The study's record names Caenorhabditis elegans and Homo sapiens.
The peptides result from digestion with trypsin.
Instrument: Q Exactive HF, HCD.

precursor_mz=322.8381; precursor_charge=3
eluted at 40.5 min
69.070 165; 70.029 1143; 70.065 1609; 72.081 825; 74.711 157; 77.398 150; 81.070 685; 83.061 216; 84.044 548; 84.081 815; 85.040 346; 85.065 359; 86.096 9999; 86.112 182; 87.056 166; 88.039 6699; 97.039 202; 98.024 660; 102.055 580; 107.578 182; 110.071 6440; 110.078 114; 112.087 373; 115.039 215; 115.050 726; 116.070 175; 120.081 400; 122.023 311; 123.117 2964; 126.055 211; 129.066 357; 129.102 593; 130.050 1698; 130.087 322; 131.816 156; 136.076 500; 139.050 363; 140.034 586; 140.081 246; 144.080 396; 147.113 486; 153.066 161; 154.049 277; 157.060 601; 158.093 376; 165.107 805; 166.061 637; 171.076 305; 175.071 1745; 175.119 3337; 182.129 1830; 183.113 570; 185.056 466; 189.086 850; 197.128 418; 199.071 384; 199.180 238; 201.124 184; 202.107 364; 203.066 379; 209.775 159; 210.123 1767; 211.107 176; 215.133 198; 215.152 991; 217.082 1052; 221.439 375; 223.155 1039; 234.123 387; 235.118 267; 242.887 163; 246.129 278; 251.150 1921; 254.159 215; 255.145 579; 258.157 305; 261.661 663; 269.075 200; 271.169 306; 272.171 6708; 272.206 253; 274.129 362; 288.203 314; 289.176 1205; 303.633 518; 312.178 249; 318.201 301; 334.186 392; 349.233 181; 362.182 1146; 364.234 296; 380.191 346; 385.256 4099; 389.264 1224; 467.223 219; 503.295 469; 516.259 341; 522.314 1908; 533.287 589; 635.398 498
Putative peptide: DSELHLPR, probability 98%
Molecular formula: C41H67N13O14
Theoretical neutral mass: 965.4930 Da
Error: -0.6 ppm
Share of listed intensity explained: 61%
Cleavages seen: 6 of 7
Order not fixed by the main ion series: D1-S2
Peaks accounted for:
70.065 → imm. P
84.044 → imm. E-H2O
86.096 → imm. L/I
88.039 → a1
102.055 → imm. E
110.071 → imm. H
112.087 → imm. R-NH3
158.093 → y1-NH3
175.071 → a2
175.119 → y1
185.056 → b2-H2O
189.086 → internal SE-CO
199.071 → internal SE-H2O
203.066 → b2
217.082 → internal SE
223.155 → internal LH-CO
251.150 → internal LH
254.159 → y2-H2O
255.145 → y2-NH3
261.661 → y4(2+)
272.171 → y2
318.201 → y5(2+)
362.182 → internal ELH-H2O
364.234 → internal LHL
380.191 → internal ELH
385.256 → y3
467.223 → internal SELH
522.314 → y4
635.398 → y5